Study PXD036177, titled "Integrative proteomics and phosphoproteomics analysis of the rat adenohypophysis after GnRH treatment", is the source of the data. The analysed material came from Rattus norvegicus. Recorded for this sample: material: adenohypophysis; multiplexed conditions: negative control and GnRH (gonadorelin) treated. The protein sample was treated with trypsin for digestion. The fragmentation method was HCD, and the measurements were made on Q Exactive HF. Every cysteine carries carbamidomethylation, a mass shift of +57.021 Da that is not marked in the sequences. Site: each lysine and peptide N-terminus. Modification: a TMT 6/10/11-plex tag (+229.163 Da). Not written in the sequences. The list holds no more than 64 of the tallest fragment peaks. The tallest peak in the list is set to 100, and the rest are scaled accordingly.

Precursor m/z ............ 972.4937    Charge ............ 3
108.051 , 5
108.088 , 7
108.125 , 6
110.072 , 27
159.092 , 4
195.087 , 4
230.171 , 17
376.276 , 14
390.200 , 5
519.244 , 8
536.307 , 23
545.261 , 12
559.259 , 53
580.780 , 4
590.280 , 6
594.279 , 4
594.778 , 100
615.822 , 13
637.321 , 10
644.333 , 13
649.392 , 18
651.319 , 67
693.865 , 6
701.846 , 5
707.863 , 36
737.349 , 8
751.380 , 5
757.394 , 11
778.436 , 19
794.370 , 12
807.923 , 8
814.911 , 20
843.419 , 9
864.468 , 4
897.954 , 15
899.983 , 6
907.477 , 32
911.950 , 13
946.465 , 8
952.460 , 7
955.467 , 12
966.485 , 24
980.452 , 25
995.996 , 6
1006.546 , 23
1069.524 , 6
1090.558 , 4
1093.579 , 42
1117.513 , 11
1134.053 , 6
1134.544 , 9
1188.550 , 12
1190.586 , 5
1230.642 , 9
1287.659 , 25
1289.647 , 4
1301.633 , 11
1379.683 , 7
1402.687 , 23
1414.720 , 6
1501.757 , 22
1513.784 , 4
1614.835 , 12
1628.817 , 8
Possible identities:
- CEAFGWHAIIVDGHSVEELCK 99%
Monoisotopic mass: 2914.4512 Da
Error: +2.8 ppm
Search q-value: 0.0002
Protein match: Transketolase (Tkt, P50137)
Protein positions: 206-226
Protein's organism: Rattus norvegicus
Fragment assignments: 376.28 y1+, 536.31 y2+, 649.39 y3+, 778.44 y4+, 907.48 y5+, 1006.55 y6+, 1093.58 y7+, 1230.64 y8+, 615.82 y8++, 1287.66 y9+, 644.33 y9++, 1402.69 y10+, 701.85 y10++, 1501.76 y11+, 751.38 y11++, 1614.84 y12+, 807.92 y12++, 864.47 y13++, 899.98 y14++, 390.20 b1+, 519.24 b2+, 590.28 b3+, 737.35 b4+, 794.37 b5+, 980.45 b6+, 1117.51 b7+, 559.26 b7++, 1188.55 b8+, 594.78 b8++, 1301.63 b9+, 651.32 b9++, 1414.72 b10+, 707.86 b10++, 1513.78 b11+, 757.39 b11++, 1628.82 b12+, 814.91 b12++, 843.42 b13++, 911.95 b14++, 955.47 b15++, 1069.52 b17++, 1134.05 b18++, 1190.59 b19++, 946.47 b15-H2O++, 996.00 b16-H2O++, 952.46 a6+, 966.49 parent-H2O+++, 195.09 internal-GH, 110.07 imm(H), 159.09 imm(W), 230.17 cleaved tag